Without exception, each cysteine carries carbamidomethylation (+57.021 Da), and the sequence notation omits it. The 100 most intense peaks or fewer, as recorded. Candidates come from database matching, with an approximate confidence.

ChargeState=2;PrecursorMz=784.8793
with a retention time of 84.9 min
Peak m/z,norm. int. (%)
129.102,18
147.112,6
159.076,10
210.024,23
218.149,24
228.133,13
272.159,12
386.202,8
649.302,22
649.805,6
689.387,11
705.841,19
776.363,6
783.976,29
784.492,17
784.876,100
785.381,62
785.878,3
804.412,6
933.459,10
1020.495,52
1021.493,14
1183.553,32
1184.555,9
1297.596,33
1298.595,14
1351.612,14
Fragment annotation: 147.112 [y1 +K], 218.149 [y2 +A], 689.387 [y6], 804.412 [y7 +D], 933.459 [y8 +E], 1020.495 [y9 +S], 1183.553 [y10 +Y], 1297.596 [y11 +N], 649.302 [y11++], 705.841 [y12++ +I], 159.076 [b2 +SA], 272.159 [b3 +I], 386.202 [b4 +N], 1351.612 [b12], 129.102 [y1-H2O], 776.363 [precursor-NH3++], 784.876 [precursor++], 228.133 [internal IN], 649.805 [y11++ isotope], 785.381 [precursor++ isotope], 785.878 [precursor++ 2nd isotope], 1021.493 [y9 isotope], 1184.555 [y10 isotope], 1298.595 [y11 isotope]
Best match: SAINYSEDSLRDAK
Estimated probability: 99%
Mods: none; Chemical formula: C65H105N19O26; Calculated mass: 1567.7478 Da; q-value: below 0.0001

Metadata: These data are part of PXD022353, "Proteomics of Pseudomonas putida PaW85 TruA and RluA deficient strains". Material from Pseudomonas putida KT2440 was analysed. Recorded for this sample: strain: PaW85 (KT2440 isogenic); material: whole cells; genotype: truA deletion; medium: M9 glucose + casamino acids; time: mid-log phase. Proteins were digested with trypsin. The instrument used was LTQ Orbitrap XL.